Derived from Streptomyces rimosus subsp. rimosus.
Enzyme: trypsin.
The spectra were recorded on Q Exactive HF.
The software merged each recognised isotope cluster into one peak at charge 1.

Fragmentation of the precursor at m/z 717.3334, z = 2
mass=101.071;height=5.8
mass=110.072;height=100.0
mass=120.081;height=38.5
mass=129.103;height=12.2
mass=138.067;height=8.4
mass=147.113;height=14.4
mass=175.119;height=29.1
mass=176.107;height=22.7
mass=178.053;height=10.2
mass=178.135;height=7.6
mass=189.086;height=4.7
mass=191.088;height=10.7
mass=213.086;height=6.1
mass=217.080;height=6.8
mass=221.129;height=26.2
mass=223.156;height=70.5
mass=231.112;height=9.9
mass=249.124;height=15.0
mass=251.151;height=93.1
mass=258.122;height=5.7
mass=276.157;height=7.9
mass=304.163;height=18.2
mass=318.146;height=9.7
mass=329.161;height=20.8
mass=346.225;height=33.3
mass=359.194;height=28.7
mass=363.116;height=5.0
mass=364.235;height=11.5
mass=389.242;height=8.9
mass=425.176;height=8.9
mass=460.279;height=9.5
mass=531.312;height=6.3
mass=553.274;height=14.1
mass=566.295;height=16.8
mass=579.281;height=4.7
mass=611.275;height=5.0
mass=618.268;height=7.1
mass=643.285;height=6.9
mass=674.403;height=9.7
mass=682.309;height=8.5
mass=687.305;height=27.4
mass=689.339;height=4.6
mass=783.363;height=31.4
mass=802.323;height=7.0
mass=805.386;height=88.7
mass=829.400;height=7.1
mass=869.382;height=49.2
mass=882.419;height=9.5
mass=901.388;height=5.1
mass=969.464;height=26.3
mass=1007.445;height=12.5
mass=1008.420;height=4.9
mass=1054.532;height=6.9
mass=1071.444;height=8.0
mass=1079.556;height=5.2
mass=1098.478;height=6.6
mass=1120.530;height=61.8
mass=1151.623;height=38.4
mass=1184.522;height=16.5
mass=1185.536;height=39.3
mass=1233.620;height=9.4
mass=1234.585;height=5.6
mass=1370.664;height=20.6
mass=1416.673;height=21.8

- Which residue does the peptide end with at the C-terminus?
  Lysine, symbol K.

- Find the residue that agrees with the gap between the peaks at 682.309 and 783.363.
  Observed difference: 101.054. Matching residue: threonine (T). Residue mass: 101.048.

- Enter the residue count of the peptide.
  Number of residues: 13.

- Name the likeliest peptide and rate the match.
  - FTSESVTEGHPDK [99%]

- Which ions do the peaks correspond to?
  110.072 is Imm-H, 120.081 is Imm-F, 129.103 is y1-H2O, 147.113 is y1, 221.129 is a2, 231.112 is b2-H2O, 249.124 is b2, 318.146 is b3-H2O, 359.194 is y3, 425.176 is internal-TEGH, 553.274 is y5, 682.309 is y6, 783.363 is y7, 969.464 is y9, 1185.536 is y11

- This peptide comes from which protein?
  S-adenosylmethionine synthase (metK, A0ABY3ZBU8), residues 6 to 18.

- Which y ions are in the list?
  y1, y3, y5, y6, y7, y9 and y11.

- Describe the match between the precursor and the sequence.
  m/z (calc) = 717.3308; error = +3.6 ppm.

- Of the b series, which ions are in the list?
  b2.